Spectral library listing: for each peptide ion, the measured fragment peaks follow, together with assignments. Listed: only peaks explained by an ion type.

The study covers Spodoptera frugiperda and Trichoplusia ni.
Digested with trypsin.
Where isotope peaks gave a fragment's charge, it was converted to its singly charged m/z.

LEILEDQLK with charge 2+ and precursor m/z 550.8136
	129.102 (3) "y1-18"
	147.113 (3) "y1"
	199.181 (7) "internal-IL-28"
	215.139 (69) "a2"
	225.123 (4) "b2-18"
	227.176 (4) "internal-IL"
	243.134 (83) "b2"
	244.093 (2) "internal-DQ"
	260.197 (4) "y2"
	355.125 (4) "internal-EDQ-18"
	356.219 (10) "b3"
	370.243 (4) "y3-18"
	371.233 (5) "y3-17"
	373.134 (5) "internal-EDQ"
	373.209 (2) "y6(2+)"
	388.256 (7) "y3"
	486.217 (8) "internal-LEDQ"
	503.282 (15) "y4"
	614.320 (4) "y5-18"
	632.326 (39) "y5"
	745.410 (74) "y6"
	858.494 (100) "y7"
	969.528 (7) "y8-18"
	987.536 (27) "y8"
How sure: 0.99

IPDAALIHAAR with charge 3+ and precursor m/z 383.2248
	158.093 (3) "y1-17"
	159.077 (20) "internal-DA-28"
	175.119 (36) "y1"
	183.149 (4) "a2"
	185.092 (20) "internal-PD-28"
	187.072 (24) "internal-DA"
	209.103 (9) "internal-HA"
	211.143 (5) "b2"
	213.087 (33) "internal-PD"
	227.630 (29) "y4(2+)"
	246.156 (8) "y2"
	258.108 (33) "internal-DAA"
	284.124 (37) "internal-PDA"
	284.170 (12) "y5(2+)"
	317.193 (46) "y3"
	340.713 (14) "y6(2+)"
	355.161 (34) "internal-PDAA"
	371.194 (12) "internal-DAAL"
	376.233 (12) "y7(2+)"
	437.227 (12) "y4-17"
	440.251 (22) "a5"
	454.252 (100) "y4"
	468.245 (20) "b5"
	517.785 (3) "y10(2+)"
	567.338 (86) "y5"
	581.325 (3) "b6"
	680.422 (55) "y6"
	751.456 (43) "y7"
	822.498 (43) "y8"
	937.522 (73) "y9"
How sure: 0.99

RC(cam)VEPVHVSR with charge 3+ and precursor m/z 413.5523
	175.118 (6) "y1"
	209.138 (5) "internal-VH-28"
	237.136 (5) "internal-VH"
	249.643 (37) "y4(2+)"
	262.150 (9) "y2"
	273.131 (8) "b4(2+)"
	317.136 (5) "b2"
	361.220 (53) "y3"
	407.881 (5) "precursor-17(3+)"
	416.208 (18) "b3"
	498.279 (75) "y4"
	517.257 (9) "a4"
	545.251 (100) "b4"
	597.351 (6) "y5"
	694.399 (9) "y6"
	713.377 (31) "a6"
	741.373 (24) "b6"
	1238.642 (26) "precursor"
How sure: 0.99

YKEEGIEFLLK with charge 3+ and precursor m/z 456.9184
	120.081 (35) "imm F"
	129.102 (49) "y1-18"
	130.086 (20) "y1-17"
	136.076 (50) "imm Y"
	147.113 (41) "y1"
	233.164 (9) "internal-FL-28"
	260.197 (63) "y2"
	261.161 (11) "internal-FL"
	277.118 (33) "internal-EF"
	316.113 (7) "internal-EEG"
	372.190 (9) "internal-IEF-18"
	373.283 (32) "y3"
	390.205 (30) "internal-IEF"
	520.347 (58) "y4"
	589.258 (10) "b5-18"
	607.275 (42) "b5"
	631.382 (21) "y5-18"
	649.392 (100) "y5"
	692.360 (30) "a6"
	720.365 (6) "b6"
How sure: 0.99

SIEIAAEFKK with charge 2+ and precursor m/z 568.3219
	120.081 (8) "imm F"
	129.102 (16) "y1-18"
	147.113 (7) "y1"
	173.129 (100) "a2"
	201.123 (39) "b2"
	215.139 (9) "internal-IE-28"
	243.134 (4) "internal-IE"
	330.166 (25) "b3"
	459.262 (5) "y8-18(2+)"
	622.358 (18) "y5"
	693.390 (52) "y6"
	806.478 (41) "y7"
	917.521 (8) "y8-18"
	935.522 (94) "y8"
How sure: 0.99

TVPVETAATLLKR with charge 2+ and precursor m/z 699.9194
	169.134 (13) "internal-VP-28"
	173.128 (12) "a2"
	175.119 (6) "y1"
	197.128 (12) "internal-VP"
	201.123 (5) "b2"
	215.139 (6) "internal-TL"
	298.177 (1) "b3"
	326.170 (7) "internal-PVE"
	427.220 (2) "internal-PVET"
	501.803 (1) "y9(2+)"
	630.427 (3) "y5"
	772.508 (8) "y7"
	873.555 (19) "y8"
	983.539 (5) "b10"
	984.575 (5) "y9-18"
	1002.597 (36) "y9"
	1101.663 (8) "y10"
	1180.708 (6) "y11-18"
	1198.718 (100) "y11"
How sure: 0.99